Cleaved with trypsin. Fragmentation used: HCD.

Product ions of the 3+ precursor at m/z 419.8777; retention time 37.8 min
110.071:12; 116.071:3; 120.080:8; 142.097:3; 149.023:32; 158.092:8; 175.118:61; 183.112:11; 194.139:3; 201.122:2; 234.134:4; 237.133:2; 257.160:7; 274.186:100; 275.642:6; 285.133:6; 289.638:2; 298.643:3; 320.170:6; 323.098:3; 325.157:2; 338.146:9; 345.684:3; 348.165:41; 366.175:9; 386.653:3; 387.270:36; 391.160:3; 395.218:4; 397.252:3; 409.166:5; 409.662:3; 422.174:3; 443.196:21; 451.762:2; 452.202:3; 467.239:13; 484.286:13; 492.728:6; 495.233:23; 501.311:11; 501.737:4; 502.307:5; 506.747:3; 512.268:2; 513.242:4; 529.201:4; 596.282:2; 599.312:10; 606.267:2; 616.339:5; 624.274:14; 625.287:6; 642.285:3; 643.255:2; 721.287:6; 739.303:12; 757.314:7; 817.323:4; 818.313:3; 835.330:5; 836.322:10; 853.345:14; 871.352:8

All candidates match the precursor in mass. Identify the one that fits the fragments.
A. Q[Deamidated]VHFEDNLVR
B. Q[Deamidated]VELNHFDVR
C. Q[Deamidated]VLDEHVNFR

Which one? A, Q[Deamidated]VHFEDNLVR.

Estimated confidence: 99%
Interpreted peaks:
imm. H	110.071
imm. F	120.080
y1-NH3	158.092
y1	175.118
y3^2	194.139
a2	201.122
internal VH	237.133
y2-NH3	257.160
y2	274.186
internal HF	285.133
b3-H2O	348.165
b3	366.175
y3	387.270
y4-NH3	484.286
b4-H2O	495.233
y4	501.311
y8-NH3^2	506.747
b4	513.242
internal HFED	529.201
y5-NH3	599.312
y5	616.339
b5-H2O	624.274
b5	642.285
b6-H2O	739.303
b6	757.314
b7-H2O	853.345
b7	871.352